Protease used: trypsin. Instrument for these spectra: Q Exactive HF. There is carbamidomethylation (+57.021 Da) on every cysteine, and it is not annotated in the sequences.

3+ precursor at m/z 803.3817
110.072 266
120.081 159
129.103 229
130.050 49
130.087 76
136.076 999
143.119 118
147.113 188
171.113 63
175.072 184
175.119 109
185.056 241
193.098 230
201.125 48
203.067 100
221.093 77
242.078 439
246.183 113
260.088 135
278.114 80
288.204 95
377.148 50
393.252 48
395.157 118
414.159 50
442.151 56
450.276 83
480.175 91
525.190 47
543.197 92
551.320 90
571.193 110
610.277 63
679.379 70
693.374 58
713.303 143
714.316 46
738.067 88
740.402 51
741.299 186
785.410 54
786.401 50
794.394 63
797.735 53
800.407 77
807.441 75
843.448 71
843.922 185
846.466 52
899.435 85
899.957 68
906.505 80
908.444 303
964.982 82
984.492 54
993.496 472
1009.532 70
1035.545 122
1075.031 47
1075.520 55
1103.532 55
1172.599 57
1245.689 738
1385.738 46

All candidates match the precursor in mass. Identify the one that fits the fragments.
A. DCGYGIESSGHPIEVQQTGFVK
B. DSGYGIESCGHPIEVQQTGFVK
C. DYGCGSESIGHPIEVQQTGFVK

It is B, DSGYGIESCGHPIEVQQTGFVK.

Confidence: very high, 99%
Ions assigned: 147.11 [y1] | 246.18 [y2] | 393.25 [y3] | 450.28 [y4] | 551.32 [y5] | 679.38 [y6] | 807.44 [y7] | 906.51 [y8] | 1035.55 [y9] | 1245.69 [y11] | 800.41 [y14++] | 843.92 [y15++] | 908.44 [y16++] | 964.98 [y17++] | 993.50 [y18++] | 1075.03 [y19++] | 1103.53 [y20++] | 203.07 [b2] | 260.09 [b3] | 480.18 [b5] | 129.10 [y1-H2O] | 130.09 [y1-NH3] | 899.44 [y16-H2O++] | 984.49 [y18-H2O++] | 185.06 [b2-H2O] | 242.08 [b3-H2O] | 175.07 [a2] | 143.12 [GI-CO internal] | 171.11 [GI internal] | 193.10 [GY-CO internal] | 221.09 [GY internal] | 278.11 [GYG internal] | 442.15 [SCGH internal] | 110.07 [imm. H] | 120.08 [imm. F] | 136.08 [imm. Y]